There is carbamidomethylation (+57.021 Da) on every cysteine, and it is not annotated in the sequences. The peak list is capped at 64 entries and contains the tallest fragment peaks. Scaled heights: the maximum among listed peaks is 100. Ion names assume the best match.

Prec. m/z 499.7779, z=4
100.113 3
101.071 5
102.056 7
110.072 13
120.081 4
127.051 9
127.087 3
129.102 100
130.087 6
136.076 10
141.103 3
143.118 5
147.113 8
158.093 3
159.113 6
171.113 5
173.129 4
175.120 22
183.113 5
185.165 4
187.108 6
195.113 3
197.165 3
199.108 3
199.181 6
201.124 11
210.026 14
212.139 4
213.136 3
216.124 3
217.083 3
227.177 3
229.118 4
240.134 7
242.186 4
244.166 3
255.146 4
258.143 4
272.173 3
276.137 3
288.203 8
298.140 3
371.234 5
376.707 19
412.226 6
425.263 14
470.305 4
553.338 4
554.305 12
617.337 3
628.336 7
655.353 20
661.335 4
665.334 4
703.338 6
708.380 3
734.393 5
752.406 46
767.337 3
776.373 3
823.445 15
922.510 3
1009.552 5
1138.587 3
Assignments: imm. E = 102.056, imm. H = 110.072, int VA-CO = 143.118, y1-NH3 = 158.093, int SV-CO = 159.113, int VA = 171.113, y1 = 175.120, int SV = 187.108, int PT = 199.108, int EV-CO = 201.124, y3²⁺ = 213.136, int ES = 217.083, int EV = 229.118, int KE-H2O = 240.134, b2 = 242.186, int KE = 258.143, int M[Oxidation]K = 276.137, y2 = 288.203, b3 = 371.234, y6²⁺ = 376.707, y7²⁺ = 412.226, y3 = 425.263, y4 = 554.305, y16³⁺ = 628.336, y5 = 655.353, y6-H2O = 734.393, y6 = 752.406, y7 = 823.445, y8 = 922.510, y9 = 1009.552, y10 = 1138.587
Assignment: IKEVIM[Oxidation]KESVAPTEHLR 99%
Modifications: oxidation on M6 | Elemental formula: C87H150N24O27S | Matched intensity: 53% | Cleavages seen: 13 of 16 | Source protein: Dynein axonemal heavy chain 7 (DNAH7, Q8WXX0) | Taxon: Homo sapiens | Neutral mass: 1995.082 Da | Order not fixed by the main ion series: V4-K7

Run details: Organism(s): Homo sapiens. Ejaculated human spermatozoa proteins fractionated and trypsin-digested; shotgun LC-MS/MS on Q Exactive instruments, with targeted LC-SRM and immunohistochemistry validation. The proteins underwent trypsin digestion. Fragmentation = HCD.